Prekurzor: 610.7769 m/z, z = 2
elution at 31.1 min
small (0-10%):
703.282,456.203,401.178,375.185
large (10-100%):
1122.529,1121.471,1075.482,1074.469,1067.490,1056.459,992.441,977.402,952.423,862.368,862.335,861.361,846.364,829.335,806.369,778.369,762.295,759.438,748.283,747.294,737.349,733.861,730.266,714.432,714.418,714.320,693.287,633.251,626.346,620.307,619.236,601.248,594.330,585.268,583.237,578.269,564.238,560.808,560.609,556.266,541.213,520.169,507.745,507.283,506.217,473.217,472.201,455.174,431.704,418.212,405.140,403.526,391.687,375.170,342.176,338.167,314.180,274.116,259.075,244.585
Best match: EVDEQM[+15.9949]LNVQ
Confidence in the match: 0.99
Modifications: oxidation on M6
Monoisotopic mass: 1219.5391 Da
Precursor mass error: +0.1 ppm
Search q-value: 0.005
Order not shown by the fragments: E1-V2, D3-Q5, N8-V9
Fragment matches: [(620.307, "y5+"), (992.441, "y8+"), (601.248, "b5+"), (748.283, "b6+"), (861.361, "b7+"), (1074.469, "b9+"), (342.176, "y3-H2O+"), (455.174, "b4-H2O+"), (583.237, "b5-H2O+"), (730.266, "b6-H2O+"), (1056.459, "b9-H2O+"), (375.170, "internal M[+15.9949]LN"), (472.201, "internal VDEQ"), (520.169, "internal DEQM[+15.9949]")]

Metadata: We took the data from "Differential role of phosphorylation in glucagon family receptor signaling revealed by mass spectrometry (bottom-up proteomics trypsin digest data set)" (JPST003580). The sample is from Homo sapiens. Recorded for this sample: strain: FreeStyle 293-F; material: cells; treatment: vehicle (DMSO); time: 10 min. For digestion, trypsin was used.